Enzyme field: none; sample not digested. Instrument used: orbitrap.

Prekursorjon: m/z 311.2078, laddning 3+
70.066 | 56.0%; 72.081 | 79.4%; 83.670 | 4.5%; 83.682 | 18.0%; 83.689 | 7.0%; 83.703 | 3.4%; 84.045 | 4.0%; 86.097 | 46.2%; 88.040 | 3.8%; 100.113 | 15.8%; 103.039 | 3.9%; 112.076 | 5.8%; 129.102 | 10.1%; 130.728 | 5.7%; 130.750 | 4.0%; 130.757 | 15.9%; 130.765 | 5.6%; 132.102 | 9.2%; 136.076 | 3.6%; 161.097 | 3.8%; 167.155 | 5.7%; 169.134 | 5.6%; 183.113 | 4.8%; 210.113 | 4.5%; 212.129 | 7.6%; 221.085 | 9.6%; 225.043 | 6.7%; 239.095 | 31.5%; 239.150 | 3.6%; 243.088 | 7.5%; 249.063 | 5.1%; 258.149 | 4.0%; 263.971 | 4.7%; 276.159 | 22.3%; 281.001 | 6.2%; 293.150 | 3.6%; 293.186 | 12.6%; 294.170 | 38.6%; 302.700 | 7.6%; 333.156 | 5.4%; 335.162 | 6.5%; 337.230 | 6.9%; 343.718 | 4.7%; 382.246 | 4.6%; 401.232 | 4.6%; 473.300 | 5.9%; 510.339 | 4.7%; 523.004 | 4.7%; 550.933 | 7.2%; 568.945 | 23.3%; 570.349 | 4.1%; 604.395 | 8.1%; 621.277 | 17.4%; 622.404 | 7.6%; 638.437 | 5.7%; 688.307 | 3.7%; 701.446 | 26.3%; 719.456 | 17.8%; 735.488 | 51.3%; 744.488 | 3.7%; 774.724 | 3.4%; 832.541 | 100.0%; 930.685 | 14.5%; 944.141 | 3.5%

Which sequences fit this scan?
{"VPPKKHLL": "secure"}

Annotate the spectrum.
P immonium 70.066
V immonium 72.081
L/I immonium 86.097
y1 132.102
a2 169.134
y3 382.246
y4 510.339
int(PKKHL) 604.395
y5 638.437
int(PPKKHL) 701.446
y6 735.488
y7 832.541